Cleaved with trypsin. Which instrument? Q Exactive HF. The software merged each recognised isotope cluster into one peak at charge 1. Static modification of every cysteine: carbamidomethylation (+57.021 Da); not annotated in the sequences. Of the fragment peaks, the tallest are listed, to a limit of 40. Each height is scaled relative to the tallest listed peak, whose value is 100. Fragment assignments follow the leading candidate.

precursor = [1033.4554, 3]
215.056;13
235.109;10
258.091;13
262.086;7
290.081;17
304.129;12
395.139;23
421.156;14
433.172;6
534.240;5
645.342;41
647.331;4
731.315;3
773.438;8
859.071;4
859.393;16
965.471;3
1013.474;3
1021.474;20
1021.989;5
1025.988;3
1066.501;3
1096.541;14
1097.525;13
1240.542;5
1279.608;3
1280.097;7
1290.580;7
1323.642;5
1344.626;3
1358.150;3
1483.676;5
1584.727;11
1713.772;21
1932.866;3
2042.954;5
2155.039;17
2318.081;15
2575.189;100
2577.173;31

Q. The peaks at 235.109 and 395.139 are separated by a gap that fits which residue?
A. The residue matching the gap of 160.030 is cysteine (C) with carbamidomethylation, residue mass 160.031.

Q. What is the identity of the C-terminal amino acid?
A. Arginine, i.e. R.

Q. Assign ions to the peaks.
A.
ion	m/z
y5	645.342
y6 +K	773.438
y8 +CY	1096.541
y10 +NI	1323.642
y11 +C	1483.676
y12 +T	1584.727
y13 +E	1713.772
y16²⁺ +NTL	1021.474
y17 +I	2155.039
y18 +Y	2318.081
y20 +PC	2575.189
b2 +AY	235.109
b3 +C	395.139
int. PC	258.091
int. TC	262.086
int. CE	290.081
int. PCY	421.156
int. PCYI	534.240

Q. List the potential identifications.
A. AYCEPCYINTLETCNICYKPIMER (confidence 99%)

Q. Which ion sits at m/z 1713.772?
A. At m/z 1713.772: y13, corresponding to the last 13 residues (ETCNICYKPIMER), charge 1+.